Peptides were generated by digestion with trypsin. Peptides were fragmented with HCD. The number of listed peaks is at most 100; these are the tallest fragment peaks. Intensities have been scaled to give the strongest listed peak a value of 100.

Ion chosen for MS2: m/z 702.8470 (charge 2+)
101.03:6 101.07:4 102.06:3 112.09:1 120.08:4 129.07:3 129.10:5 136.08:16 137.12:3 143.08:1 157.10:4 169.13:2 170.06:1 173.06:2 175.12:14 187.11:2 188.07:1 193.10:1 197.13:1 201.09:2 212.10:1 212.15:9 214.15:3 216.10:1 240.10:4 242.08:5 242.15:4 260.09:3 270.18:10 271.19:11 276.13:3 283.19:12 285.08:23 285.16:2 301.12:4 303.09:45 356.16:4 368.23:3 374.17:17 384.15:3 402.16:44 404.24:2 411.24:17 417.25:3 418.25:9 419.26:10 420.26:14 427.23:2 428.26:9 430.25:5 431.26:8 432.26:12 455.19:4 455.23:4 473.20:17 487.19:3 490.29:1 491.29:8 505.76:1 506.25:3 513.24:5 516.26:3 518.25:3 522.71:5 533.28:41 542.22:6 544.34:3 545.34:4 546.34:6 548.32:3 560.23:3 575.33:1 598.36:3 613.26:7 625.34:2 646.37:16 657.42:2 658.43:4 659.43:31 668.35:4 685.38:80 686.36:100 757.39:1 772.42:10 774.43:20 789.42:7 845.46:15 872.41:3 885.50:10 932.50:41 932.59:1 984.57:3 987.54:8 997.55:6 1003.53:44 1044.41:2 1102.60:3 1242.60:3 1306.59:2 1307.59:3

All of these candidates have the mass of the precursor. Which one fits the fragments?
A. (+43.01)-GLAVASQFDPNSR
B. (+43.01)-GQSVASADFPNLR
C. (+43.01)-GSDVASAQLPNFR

Candidate C, (+43.01)-GSDVASAQLPNFR. Matched b and y ions per candidate: 3 for A, 3 for B and 15 for C.

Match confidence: 0.99
Labelled peaks: b1 = 101.03 | immonium Q = 101.07 | immonium R-17 = 112.09 | immonium F = 120.08 | b2-18 = 170.06 | y1 = 175.12 | b2 = 188.07 | b3-18 = 285.08 | b3 = 303.09 | a4 = 374.17 | b4-18 = 384.15 | b4 = 402.16 | b5-18 = 455.19 | b5 = 473.20 | y4-17 = 516.26 | y4 = 533.28 | b6-18 = 542.22 | b6 = 560.23 | b7-18 = 613.26 | y5 = 646.37 | y6 = 774.43 | y7 = 845.46 | b9 = 872.41 | y8 = 932.50 | y9 = 1003.53 | y10 = 1102.60